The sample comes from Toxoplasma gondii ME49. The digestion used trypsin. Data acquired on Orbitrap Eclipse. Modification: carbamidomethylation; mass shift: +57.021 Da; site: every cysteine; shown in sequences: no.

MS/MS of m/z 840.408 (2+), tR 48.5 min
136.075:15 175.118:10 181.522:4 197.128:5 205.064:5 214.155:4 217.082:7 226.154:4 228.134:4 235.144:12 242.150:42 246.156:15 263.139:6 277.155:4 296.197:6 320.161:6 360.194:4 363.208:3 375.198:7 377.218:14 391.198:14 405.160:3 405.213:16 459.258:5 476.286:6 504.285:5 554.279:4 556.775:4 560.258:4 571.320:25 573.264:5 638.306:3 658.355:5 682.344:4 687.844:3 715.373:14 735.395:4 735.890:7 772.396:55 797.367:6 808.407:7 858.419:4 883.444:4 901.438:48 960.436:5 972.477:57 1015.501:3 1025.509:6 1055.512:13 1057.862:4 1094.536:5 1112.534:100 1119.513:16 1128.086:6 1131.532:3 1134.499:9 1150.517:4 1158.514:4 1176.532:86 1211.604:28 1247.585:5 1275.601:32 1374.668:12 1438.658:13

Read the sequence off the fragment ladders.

The precursor m/z of 840.408 at charge 2+ translates to a neutral mass of 1678.801 Da.

y ions: C-terminus first, starting mass water plus a proton (19.018):
y1 175.118: +156.100 = R
y2 246.156: +71.038 = A
y3 375.198: +129.042 = E
y5 571.320: +196.122 = a gap consistent with P + V
y6 658.355: +87.035 = S
y7 715.373: +57.018 = G
y8 772.396: +57.023 = G
y9 901.438: +129.042 = E
y10 972.477: +71.039 = A
y11 1119.513: +147.036 = M(+15.99)
y12 1176.532: +57.019 = G
y13 1275.601: +99.069 = V
y14 1438.658: +163.057 = Y
How far from the last y ion to MH+? 241.15 = a gap consistent with L/I + Q

Here is the b series, read from the N-terminus and starting from a proton (1.007):
b 242.150: +241.143 = a gap consistent with L/I + Q
b 405.213: +163.063 = Y
b 504.285: +99.072 = V

Sequence with mass gaps: [241.143]YVGM(ox)AEGGS[196.122]EAR.

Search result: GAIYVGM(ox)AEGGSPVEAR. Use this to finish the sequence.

GAI accounts for the 241.143 gap (calc. 241.143).
PV accounts for the 196.122 gap (calc. 196.121).
The peptide's calculated mass is 1678.798 Da.

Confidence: 99%
Fragment assignments: y12-CH4SO = 1112.534; y12 = 1176.532; y10 = 972.477; y8 = 772.396; y9 = 901.438; b3 = 242.150; y13 = 1275.601; y13-CH4SO = 1211.604; y5 = 571.320; y11 = 1119.513; b4 = 405.213; y2 = 246.156; immonium Y = 136.075; a4 = 377.218; y7 = 715.373; y11-CH4SO = 1055.512; y14 = 1438.658; YV-CO internal = 235.144; y14-CH4SO = 1374.668; y1 = 175.118; prec-CH4SO++ = 808.407; y3 = 375.198; YV internal = 263.139; YVG internal = 320.161; a5 = 476.286; PV internal = 197.128; y6 = 658.355; b5 = 504.285; GM(ox) internal = 205.064; y12-H2O = 1158.514; a3 = 214.155; y11++ = 560.258; IY internal = 277.155; y13++ = 638.306